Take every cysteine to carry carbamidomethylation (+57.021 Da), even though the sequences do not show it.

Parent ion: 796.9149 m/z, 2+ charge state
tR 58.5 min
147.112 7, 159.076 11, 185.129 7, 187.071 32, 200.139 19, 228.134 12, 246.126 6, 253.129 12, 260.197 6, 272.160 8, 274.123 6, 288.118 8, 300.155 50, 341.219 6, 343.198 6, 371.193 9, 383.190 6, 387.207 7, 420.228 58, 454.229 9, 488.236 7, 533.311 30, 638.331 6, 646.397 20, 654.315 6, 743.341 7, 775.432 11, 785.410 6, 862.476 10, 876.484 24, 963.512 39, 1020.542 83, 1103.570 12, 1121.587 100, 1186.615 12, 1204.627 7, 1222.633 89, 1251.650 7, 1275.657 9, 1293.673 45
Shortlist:
1) GELATTGSTELICIK (99%)
Modified residues: only the fixed ones
Bonds covered: 13 of 14
Measured neutral mass: 1591.815 Da
Residues the ladder does not order: G1-E2
Fragment annotation: y1 at 147.112, y2 at 260.197, y3 at 420.228, y4 at 533.311, y5 at 646.397, y6 at 775.432, y7 at 876.484, y8 at 963.512, y9 at 1020.542, y10 at 1121.587, y11 at 1222.633, y12 at 1293.673, b2 at 187.071, b3 at 300.155, b4 at 371.193, y10-H2O at 1103.570, y11-H2O at 1204.627, y12-H2O at 1275.657, y12-H2O^2 at 638.331, b5-H2O at 454.229, a2 at 159.076, a3 at 272.160, a4 at 343.198, LA internal at 185.129, IC-CO internal at 246.126, IC internal at 274.123, LIC internal at 387.207

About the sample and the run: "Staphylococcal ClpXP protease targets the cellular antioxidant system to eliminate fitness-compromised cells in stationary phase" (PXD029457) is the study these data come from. The sample comes from Staphylococcus aureus. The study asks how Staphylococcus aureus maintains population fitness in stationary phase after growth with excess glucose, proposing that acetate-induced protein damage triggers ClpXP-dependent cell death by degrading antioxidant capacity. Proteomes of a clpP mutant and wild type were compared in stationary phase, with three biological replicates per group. The protease used was trypsin. The mass spectrometer was Orbitrap Fusion Lumos.